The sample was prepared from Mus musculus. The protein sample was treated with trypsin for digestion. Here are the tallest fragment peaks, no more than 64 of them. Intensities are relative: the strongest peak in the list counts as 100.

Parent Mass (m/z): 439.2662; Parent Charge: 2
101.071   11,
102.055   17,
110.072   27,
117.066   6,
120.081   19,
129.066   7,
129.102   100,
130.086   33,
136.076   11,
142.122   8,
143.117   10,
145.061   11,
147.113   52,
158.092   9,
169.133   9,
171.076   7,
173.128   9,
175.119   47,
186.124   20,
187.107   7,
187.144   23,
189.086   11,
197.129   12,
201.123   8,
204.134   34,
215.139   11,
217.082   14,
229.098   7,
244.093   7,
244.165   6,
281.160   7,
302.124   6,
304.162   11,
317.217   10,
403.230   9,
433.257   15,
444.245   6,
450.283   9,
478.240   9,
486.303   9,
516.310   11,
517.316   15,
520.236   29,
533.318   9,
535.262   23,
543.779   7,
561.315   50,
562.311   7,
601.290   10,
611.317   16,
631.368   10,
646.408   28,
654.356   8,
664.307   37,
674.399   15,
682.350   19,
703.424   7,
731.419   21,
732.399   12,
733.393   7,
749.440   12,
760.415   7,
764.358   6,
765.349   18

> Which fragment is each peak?
147.113: y1 +K
204.134: y2 +G
317.217: y3 +L
433.257: b3 +RYL
561.315: b4 +Q
281.160: b4++
674.399: b5 +L
731.419: b6 +G
129.102: y1-H2O
130.086: y1-NH3
186.124: y2-H2O
187.107: y2-NH3
533.318: a4
646.408: a5
703.424: a6
101.071: immonium Q
136.076: immonium Y

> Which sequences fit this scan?
RYLQLGK (98%)